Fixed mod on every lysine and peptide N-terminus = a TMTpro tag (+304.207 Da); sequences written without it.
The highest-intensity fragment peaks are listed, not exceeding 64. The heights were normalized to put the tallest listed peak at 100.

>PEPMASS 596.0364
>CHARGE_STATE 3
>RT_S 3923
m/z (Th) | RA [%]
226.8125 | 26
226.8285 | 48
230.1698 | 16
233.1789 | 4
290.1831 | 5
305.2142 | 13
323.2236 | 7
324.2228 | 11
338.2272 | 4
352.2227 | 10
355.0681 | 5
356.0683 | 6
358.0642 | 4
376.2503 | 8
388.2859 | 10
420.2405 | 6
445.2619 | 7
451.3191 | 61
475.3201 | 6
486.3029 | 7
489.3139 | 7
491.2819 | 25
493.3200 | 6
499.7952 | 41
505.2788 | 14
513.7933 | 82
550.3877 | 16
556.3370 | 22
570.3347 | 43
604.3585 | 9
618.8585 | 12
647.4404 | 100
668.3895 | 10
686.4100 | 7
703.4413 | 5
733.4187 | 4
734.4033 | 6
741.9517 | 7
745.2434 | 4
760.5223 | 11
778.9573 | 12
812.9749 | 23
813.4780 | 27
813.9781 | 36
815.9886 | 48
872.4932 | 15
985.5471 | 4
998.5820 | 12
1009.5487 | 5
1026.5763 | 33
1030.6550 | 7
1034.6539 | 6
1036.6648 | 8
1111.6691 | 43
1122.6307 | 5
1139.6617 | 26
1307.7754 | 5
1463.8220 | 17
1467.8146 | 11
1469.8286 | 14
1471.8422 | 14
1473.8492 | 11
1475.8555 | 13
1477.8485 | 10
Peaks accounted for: y1 at 451.32, y2 at 550.39, y3 at 647.44, y3 2+ at 324.22, y4 at 760.52, b3 at 703.44, b3 2+ at 352.22, b4 2+ at 445.26, b5 at 1026.58, b5 2+ at 513.79, b6 at 1139.66, b6 2+ at 570.33, b7 2+ at 618.86, b8 2+ at 668.39, b3-NH3 at 686.41, b4-NH3 at 872.49, b5-NH3 at 1009.55, b5-NH3 2+ at 505.28, b6-NH3 at 1122.63, a5 at 998.58, a6 at 1111.67, intact tag at 305.21
Candidates:
  IREWHLPVK: 99%
Elemental formula: C72[13C]14H138N18[15N]4O18
Error: -2.1 ppm
Intensity explained: 49%
Cleavages seen: 6 of 8
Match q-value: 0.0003
Species: Bdellovibrio bacteriovorus
Neutral mass: 1785.087 Da

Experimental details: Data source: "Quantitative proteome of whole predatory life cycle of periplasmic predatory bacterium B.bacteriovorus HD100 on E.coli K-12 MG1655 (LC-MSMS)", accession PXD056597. Origin (species): Bdellovibrio bacteriovorus HD100. The sample: strain: HD100 and K-12 MG1655; material: cell pellet; genotype: wild type; medium: Ca/HEPES buffer. Protease for the digest: trypsin. Run on Orbitrap Fusion Lumos.